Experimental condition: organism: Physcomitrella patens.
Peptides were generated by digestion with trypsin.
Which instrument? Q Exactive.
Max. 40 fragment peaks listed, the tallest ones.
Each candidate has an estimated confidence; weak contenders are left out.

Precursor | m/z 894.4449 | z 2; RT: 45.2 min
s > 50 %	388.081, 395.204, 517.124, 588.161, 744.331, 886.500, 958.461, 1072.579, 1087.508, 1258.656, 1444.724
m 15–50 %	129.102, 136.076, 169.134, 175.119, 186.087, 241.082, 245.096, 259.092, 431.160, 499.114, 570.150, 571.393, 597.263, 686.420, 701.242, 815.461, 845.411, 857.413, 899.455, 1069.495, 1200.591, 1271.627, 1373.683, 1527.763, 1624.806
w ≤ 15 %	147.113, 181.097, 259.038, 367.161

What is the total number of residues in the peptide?
Number of residues: 15.

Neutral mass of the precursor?
Result 1786.875 Da; calc: (m/z − 1.00728) × 2.

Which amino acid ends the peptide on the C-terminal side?
R, arginine.

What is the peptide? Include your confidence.
VPM[Oxidation]ADWWAEDLAVLR
Certainty: high, 99%

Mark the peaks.
169.134	a2
175.119	y1
431.160	internal PM[Oxidation]AD
571.393	y5
686.420	y6
815.461	y7
886.500	y8
1072.579	y9
1258.656	y10
1373.683	y11
1444.724	y12
1527.763	y13-CH4SO
1624.806	y14-CH4SO

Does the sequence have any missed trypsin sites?
Zero.

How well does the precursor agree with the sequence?
The expected m/z is 894.4429, making the error +2.2 ppm.